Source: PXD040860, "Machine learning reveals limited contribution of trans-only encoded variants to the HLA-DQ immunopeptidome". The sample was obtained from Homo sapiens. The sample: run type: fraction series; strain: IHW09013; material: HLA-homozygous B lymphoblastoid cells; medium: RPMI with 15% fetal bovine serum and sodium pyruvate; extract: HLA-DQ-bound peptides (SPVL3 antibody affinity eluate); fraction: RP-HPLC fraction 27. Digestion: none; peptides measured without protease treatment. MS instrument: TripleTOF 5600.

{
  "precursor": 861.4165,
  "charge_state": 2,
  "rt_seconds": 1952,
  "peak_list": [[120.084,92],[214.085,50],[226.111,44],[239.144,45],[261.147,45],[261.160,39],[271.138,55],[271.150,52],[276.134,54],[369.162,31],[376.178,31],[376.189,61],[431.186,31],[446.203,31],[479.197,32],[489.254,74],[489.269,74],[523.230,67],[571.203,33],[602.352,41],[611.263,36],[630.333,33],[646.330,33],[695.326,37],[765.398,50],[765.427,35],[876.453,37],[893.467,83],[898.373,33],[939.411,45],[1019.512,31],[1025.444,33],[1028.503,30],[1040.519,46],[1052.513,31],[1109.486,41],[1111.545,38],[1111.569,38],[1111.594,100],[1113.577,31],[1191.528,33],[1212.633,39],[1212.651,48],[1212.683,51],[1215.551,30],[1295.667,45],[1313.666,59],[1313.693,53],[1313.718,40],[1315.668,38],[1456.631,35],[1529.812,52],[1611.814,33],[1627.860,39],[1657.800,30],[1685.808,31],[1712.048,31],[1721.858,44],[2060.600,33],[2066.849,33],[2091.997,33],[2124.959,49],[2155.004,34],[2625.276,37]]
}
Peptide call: GGFM[+15.9949]TTAFQYIIDNK
Match probability: 99%
PTMs: oxidation on M4
Molecular formula: C78H116N18O24S
Mass error: +3.1 ppm
Share of listed intensity explained: 26%
Protein: Cathepsin S (CTSS, P25774)
Species: Homo sapiens
Precursor neutral mass: 1720.818 Da
Peak assignments: 261.160 -> y2; 376.178 -> y3; 446.203 -> b5-CH4SO; 489.269 -> y4; 602.352 -> y5; 611.263 -> b6; 765.427 -> y6; 876.453 -> y7-NH3; 893.467 -> y7; 939.411 -> b9-H2O; 1040.519 -> y8; 1111.569 -> y9; 1212.633 -> y10; 1215.551 -> b11-H2O; 1295.667 -> y11-H2O; 1313.666 -> y11